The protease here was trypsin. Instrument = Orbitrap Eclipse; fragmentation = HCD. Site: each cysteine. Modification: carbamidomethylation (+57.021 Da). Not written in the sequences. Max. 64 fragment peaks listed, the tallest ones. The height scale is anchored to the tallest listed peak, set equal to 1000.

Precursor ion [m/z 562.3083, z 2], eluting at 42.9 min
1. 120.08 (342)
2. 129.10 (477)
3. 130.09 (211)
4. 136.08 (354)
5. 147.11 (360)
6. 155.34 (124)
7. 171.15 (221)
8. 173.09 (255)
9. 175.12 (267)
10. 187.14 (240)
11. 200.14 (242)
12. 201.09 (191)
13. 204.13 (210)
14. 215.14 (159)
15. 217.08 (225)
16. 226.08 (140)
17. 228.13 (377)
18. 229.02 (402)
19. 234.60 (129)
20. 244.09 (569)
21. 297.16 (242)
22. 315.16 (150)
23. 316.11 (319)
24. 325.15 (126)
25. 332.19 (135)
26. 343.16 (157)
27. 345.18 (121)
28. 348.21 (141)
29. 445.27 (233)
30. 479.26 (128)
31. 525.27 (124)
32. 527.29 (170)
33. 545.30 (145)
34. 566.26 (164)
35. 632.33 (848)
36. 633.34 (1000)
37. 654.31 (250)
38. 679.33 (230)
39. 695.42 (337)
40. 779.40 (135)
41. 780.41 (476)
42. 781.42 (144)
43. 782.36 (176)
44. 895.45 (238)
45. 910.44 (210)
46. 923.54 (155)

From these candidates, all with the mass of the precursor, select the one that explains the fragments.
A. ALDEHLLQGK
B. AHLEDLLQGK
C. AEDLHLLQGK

The answer is C, AEDLHLLQGK. The b and y ion matches total 8 for A, 6 for B and 11 for C.

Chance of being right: 99%
Peak labels: 129.10 (y1-H2O), 130.09 (y1-NH3), 147.11 (y1), 173.09 (a2), 201.09 (b2), 204.13 (y2), 315.16 (y3-NH3), 316.11 (b3), 332.19 (y3), 348.21 (y6^2), 445.27 (y4), 479.26 (int. DLHL), 566.26 (b5), 679.33 (b6), 695.42 (y6), 923.54 (y8)